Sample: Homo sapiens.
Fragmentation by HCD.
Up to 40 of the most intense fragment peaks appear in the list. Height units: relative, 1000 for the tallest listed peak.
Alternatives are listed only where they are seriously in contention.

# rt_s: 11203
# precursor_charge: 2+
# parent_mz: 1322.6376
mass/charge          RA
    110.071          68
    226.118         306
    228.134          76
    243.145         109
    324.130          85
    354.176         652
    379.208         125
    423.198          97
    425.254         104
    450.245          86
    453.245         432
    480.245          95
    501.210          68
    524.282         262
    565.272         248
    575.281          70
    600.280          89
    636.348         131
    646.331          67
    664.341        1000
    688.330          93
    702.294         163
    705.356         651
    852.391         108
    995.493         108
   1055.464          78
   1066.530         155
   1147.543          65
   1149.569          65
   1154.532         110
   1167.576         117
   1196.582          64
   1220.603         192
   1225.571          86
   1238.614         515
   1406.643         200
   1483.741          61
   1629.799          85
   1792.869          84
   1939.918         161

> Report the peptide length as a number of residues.
Its length is 23 residues.

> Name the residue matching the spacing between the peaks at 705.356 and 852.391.
A difference of 147.035 is observed; it matches methionine (M) with oxidation, residue mass 147.035.

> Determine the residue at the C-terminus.
Y (tyrosine).

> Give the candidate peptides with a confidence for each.
1. IQHADVPSFATAPFFYM(+15.99)PQQVAY | 99%

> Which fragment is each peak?
110.071 = imm(H) | 226.118 = internal-PQ | 228.134 = internal-QV | 324.130 = internal-HAD | 354.176 = internal-PQQ | 379.208 = b3 | 423.198 = internal-HADV | 450.245 = b4 | 453.245 = internal-PQQV | 480.245 = y4 | 501.210 = internal-M(+15.99)PQQ | 524.282 = internal-PQQVA | 565.272 = b5 | 575.281 = internal-PSFATA | 636.348 = a6 | 646.331 = b6-H2O | 664.341 = b6 | 688.330 = y6-NH3 | 702.294 = internal-PFFYM(+15.99) | 705.356 = y6 | 852.391 = y7 | 995.493 = b9 | 1066.530 = b10 | 1149.569 = b11-H2O | 1167.576 = b11 | 1196.582 = b21 2+ | 1220.603 = b12-H2O | 1238.614 = b12 | 1406.643 = y11 | 1629.799 = b15 | 1792.869 = b16 | 1939.918 = b17

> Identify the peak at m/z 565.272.
The annotation at m/z 565.272 is b5, which stands for the first 5 residues (IQHAD), charge 1+.

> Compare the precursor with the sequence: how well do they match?
The theoretical value, m/z 1322.6307, yields a relative error of +5.2 ppm.